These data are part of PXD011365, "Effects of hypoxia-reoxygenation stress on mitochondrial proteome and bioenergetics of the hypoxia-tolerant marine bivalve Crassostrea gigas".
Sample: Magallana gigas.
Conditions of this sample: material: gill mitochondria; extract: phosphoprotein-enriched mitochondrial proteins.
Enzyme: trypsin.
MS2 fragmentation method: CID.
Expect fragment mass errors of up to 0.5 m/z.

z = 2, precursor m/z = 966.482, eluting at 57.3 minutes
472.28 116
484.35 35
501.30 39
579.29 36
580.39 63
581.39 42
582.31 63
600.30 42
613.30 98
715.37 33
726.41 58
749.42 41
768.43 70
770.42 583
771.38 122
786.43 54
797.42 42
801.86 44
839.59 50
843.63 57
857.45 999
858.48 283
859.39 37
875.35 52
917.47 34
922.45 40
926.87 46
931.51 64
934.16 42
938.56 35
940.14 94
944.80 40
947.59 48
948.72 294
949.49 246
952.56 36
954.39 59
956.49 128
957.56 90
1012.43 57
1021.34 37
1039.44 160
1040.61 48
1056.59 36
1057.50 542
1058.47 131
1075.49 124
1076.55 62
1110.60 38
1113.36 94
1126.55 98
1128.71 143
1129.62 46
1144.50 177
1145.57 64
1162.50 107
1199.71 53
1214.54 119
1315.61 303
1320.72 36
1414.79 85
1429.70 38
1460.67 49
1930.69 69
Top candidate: SASTGVETAATVSPSNPSLR
Probability correct: 0.90
Could also be: nothing close
Monoisotopic mass: 1930.9596 Da | Matched intensity: 59% | Measured neutral mass: 1930.949 Da | Residues whose order the peaks leave open: S1-V6, E7-T8, P14-N16, P17-R20
Fragment matches:
472.28 116 y4
484.35 35 unassigned
501.30 39 unassigned
579.29 36 unassigned
580.39 63 unassigned
581.39 42 unassigned
582.31 63 unassigned
600.30 42 y12++
613.30 98 unassigned
715.37 33 unassigned
726.41 58 unassigned
749.42 41 unassigned
768.43 70 unassigned
770.42 583 y7
771.38 122 y7 isotope
786.43 54 b9-H2O
797.42 42 unassigned
801.86 44 unassigned
839.59 50 unassigned
843.63 57 unassigned
857.45 999 y8
858.48 283 y8 isotope
859.39 37 unassigned
875.35 52 b10
917.47 34 unassigned
922.45 40 unassigned
926.87 46 unassigned
931.51 64 unassigned
934.16 42 unassigned
938.56 35 y9-H2O
940.14 94 unassigned
944.80 40 unassigned
947.59 48 unassigned
948.72 294 unassigned
949.49 246 unassigned
952.56 36 unassigned
954.39 59 unassigned
956.49 128 y9
957.56 90 unassigned
1012.43 57 unassigned
1021.34 37 unassigned
1039.44 160 y10-H2O
1040.61 48 unassigned
1056.59 36 unassigned
1057.50 542 y10
1058.47 131 y10 isotope
1075.49 124 b12
1076.55 62 b12 isotope
1110.60 38 y11-H2O
1113.36 94 unassigned
1126.55 98 unassigned
1128.71 143 y11
1129.62 46 y11 isotope
1144.50 177 b13-H2O
1145.57 64 b13-H2O isotope
1162.50 107 b13
1199.71 53 y12
1214.54 119 unassigned
1315.61 303 unassigned
1320.72 36 unassigned
1414.79 85 unassigned
1429.70 38 y14
1460.67 49 b16
1930.69 69 unassigned